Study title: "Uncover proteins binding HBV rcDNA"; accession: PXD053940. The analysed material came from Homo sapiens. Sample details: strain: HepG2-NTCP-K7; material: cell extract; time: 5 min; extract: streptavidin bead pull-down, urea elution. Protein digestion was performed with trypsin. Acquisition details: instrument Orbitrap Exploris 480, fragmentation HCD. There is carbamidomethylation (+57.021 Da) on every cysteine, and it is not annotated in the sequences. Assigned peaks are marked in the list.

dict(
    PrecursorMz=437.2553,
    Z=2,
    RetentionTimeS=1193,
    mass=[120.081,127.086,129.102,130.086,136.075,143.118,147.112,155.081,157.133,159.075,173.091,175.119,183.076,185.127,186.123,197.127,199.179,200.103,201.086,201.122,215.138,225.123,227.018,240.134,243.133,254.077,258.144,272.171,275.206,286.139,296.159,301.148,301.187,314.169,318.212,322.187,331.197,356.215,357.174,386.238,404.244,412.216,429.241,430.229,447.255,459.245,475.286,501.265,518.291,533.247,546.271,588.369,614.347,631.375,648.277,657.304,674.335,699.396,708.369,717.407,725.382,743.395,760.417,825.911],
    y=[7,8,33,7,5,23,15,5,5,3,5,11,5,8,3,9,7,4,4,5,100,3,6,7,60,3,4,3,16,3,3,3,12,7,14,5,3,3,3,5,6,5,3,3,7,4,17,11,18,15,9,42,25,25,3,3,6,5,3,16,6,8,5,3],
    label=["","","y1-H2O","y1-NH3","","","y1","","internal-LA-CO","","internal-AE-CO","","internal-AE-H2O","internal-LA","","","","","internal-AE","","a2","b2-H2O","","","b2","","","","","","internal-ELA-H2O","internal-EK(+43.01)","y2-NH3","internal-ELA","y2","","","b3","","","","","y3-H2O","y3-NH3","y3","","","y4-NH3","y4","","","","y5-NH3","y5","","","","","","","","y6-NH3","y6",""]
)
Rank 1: LELAEK(+43.01)K (90%)
Modified residues: carbamylation on K6
Error: -0.8 ppm
Matched intensity: 57%
Precursor neutral mass: 872.496 Da
Order not shown by the fragments: none